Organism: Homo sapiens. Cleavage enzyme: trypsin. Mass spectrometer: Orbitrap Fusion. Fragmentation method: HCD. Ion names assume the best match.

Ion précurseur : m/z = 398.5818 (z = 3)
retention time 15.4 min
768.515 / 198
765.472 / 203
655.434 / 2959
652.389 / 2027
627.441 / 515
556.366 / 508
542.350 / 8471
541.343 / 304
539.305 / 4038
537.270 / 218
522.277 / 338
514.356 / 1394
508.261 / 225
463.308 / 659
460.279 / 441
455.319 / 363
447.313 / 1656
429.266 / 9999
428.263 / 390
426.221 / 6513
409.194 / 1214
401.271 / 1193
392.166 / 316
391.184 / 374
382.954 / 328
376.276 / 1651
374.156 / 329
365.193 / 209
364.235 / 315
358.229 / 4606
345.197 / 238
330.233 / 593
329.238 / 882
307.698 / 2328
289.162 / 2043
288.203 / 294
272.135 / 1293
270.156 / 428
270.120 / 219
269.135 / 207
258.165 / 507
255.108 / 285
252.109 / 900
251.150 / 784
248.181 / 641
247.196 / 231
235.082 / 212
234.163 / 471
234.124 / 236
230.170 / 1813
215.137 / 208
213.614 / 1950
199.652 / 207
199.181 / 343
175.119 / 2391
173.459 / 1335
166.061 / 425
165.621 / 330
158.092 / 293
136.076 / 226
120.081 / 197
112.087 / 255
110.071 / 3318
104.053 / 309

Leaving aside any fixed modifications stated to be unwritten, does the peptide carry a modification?
Yes, namely a TMT 6/10/11-plex tag on the N-terminus.

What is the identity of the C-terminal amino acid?
The residue is arginine (R).

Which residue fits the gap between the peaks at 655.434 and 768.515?
That is a gap of 113.081, so it matches leucine or isoleucine (L/I) (residue mass 113.084).

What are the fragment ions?
175.119,y1
289.162,y2
426.221,y3
213.614,y3++
539.305,y4
270.156,y4++
652.389,y5
765.472,y6
358.229,b1
429.266,b2
542.350,b3
655.434,b4
768.515,b5
158.092,y1-NH3
272.135,y2-NH3
409.194,y3-NH3
522.277,y4-NH3
330.233,a1
401.271,a2
514.356,a3
627.441,a4
251.150,internal-IH
252.109,internal-HN
364.235,internal-LIH
365.193,internal-IHN
110.071,Imm-H
112.087,Imm-R-NH3
230.170,tag ion

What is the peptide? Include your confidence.
- [TMT6plex]-QALLIHNR, probability 99%

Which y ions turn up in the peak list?
y1, y2, y3, y4, y5 and y6.

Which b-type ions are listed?
b1, b2, b3, b4 and b5.

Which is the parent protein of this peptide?
NEDD4-like E3 ubiquitin-protein ligase WWP1 (WWP1, Q9H0M0), residues 103 to 110.